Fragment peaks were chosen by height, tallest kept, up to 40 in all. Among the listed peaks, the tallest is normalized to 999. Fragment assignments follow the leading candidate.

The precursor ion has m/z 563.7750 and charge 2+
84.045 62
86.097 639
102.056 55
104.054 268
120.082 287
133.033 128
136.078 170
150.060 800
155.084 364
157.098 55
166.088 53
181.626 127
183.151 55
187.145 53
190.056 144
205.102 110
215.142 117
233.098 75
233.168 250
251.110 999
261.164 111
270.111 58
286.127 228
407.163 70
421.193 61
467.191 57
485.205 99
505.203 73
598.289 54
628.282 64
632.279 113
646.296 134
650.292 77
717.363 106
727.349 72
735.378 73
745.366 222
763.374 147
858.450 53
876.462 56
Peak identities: {"y1 +M": 150.060, "y2 +T": 251.110, "b2 +IF": 261.164, "b8": 763.374, "b9 +I": 876.462, "y2-H2O": 233.098, "b7-H2O": 646.296, "b8-H2O": 745.366, "b9-H2O": 858.450, "a2": 233.168, "a8": 735.378, "internal IT-CO": 187.145, "internal FG": 205.102, "internal IT": 215.142, "internal FGSD": 407.163, "immonium L/I": 86.097, "immonium M": 104.054, "immonium F": 120.082}
Best hit: IFGSDGSVITM - highly likely, 85%
Elemental formula: C49H79N11O17S; Calculated monoisotopic mass: 1125.5376 Da; Mass error: -1.9 ppm; Explained intensity: 66%; Backbone bonds with an ion: 4 of 10; Precursor neutral mass: 1125.535 Da; Residues whose order the peaks leave open: I1-F2, G3-V8

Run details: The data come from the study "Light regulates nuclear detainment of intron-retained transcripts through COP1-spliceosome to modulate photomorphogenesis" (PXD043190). Source species: Arabidopsis thaliana. Sample conditions: genotype: DCS2 overexpression (YFP tag); treatment: immunoprecipitation bait DCS2 (YFP tag). The digest was prepared with trypsin. Data were collected with HCD fragmentation on Orbitrap Fusion.